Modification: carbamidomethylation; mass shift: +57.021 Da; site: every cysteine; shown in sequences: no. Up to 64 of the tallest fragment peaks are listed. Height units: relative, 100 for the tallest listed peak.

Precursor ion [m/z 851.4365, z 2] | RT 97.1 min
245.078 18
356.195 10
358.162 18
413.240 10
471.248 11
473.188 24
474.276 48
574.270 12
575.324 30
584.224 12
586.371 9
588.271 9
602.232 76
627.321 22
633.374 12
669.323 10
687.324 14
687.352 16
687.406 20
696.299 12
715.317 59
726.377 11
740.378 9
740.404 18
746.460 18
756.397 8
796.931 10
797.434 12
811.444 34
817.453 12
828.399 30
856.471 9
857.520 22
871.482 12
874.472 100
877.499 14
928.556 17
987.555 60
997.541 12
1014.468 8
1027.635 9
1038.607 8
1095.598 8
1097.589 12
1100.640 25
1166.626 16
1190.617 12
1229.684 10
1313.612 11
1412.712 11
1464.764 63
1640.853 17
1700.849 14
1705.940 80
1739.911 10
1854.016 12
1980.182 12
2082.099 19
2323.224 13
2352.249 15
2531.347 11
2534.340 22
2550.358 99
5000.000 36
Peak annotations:
474.276	y4
575.324	y5 +T
817.453	y7 +EL
874.472	y8 +G
987.555	y9 +L
1100.640	y10 +I
1229.684	y11 +E
245.078	b2 +DE
358.162	b3 +I
473.188	b4 +D
602.232	b5 +E
715.317	b6 +I
828.399	b7 +L
1014.468	b9 +GE
584.224	b5-18
687.324	a6
413.240	int. EILG
471.248	int. IDEI
Putative peptide: DEIDEILGELTPVMK - almost certain, 99%
Molecular formula: C74H124N16O27S
Calculated mass: 1700.8543 Da
Mass error: +2.5 ppm
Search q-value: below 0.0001
Residues the ladder does not order: D1-E2, P12-K15
Likely also present: SMAGNIIPAVATTNAIVAGITVLQAR (3+), giving b6 574.270, y5 586.371, b7 687.352, y8 857.520, y9 928.556, y10 1027.635

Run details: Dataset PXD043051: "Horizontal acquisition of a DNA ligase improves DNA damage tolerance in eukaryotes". Biological source: Adineta vaga. Protein digestion was performed with trypsin. What were the spectra measured on? timsTOF Pro.